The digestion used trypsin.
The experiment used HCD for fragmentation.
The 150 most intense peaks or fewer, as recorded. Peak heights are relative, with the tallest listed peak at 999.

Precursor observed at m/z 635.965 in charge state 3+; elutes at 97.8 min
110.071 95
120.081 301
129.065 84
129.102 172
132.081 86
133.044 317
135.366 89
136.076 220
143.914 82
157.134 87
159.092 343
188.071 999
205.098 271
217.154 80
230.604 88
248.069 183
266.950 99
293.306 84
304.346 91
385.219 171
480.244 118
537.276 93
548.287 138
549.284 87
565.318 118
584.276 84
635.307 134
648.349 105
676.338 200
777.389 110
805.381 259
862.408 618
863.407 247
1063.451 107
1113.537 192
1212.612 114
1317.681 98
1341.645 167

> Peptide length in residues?
Peptide length = 16 residues.

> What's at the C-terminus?
Tryptophan, W.

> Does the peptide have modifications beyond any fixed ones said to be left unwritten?
Yes, namely carbamidomethylation on C15.

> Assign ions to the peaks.
y1 +W: 205.098
b3 +RLD: 385.219
b4 +Y: 548.287
b5 +Q: 676.338
b6 +E: 805.381
b7 +G: 862.408
b10 +PPG: 1113.537
b11 +V: 1212.612
b12 +E: 1341.645
a5: 648.349
a6: 777.389
SC(+57.02) internal: 248.069
PPGVE internal: 480.244
immonium C(cam): 133.044
immonium Y: 136.076
immonium W: 159.092
b7 isotope: 863.407

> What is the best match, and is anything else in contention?
1. RLDYQEGPPGVEISC(+57.02)W (99%)